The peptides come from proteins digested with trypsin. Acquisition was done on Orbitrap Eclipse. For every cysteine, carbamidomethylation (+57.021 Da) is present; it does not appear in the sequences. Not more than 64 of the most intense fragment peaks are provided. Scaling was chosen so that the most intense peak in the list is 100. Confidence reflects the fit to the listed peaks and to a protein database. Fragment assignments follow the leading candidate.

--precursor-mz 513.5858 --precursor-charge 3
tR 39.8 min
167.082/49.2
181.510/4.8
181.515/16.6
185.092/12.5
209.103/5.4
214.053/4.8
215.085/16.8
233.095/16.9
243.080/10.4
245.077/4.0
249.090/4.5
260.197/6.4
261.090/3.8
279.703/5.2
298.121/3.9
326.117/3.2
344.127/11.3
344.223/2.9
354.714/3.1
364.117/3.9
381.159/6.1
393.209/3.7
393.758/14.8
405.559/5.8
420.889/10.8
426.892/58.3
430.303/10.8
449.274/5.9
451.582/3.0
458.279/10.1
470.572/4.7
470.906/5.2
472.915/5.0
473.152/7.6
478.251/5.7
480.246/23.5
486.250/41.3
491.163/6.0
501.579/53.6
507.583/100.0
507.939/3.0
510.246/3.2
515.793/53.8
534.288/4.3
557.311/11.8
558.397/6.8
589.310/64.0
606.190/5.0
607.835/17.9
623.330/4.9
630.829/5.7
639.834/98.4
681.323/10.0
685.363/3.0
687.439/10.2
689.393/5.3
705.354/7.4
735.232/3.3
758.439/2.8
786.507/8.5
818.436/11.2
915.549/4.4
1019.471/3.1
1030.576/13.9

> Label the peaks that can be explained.
233.095 [a2], 243.080 [b2-H2O], 245.077 [int. DE], 249.090 [int. TM[Oxidation]], 260.197 [y2], 261.090 [b2], 279.703 [y5^2+], 344.127 [b3-H2O], 344.223 [y6^2+], 364.117 [int. TM[Oxidation]D], 393.209 [y10^3+], 393.758 [y7^2+], 426.892 [y11^3+], 430.303 [y4], 449.274 [y8-H2O^2+], 458.279 [y8^2+], 470.572 [y12^3+], 470.906 [y12^3+ M+1], 491.163 [b4-H2O], 507.583 [precursor-H2O^3+], 515.793 [y9^2+], 557.311 [y10-CH4SO^2+], 558.397 [y5], 589.310 [y10^2+], 606.190 [b5-H2O], 607.835 [y11-CH4SO^2+], 630.829 [y11-H2O^2+], 639.834 [y11^2+], 687.439 [y6], 705.354 [y12^2+], 735.232 [b6-H2O], 786.507 [y7], 915.549 [y8], 1030.576 [y9]

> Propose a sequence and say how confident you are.
1. EMTM[Oxidation]DEVEKGLIK [99%]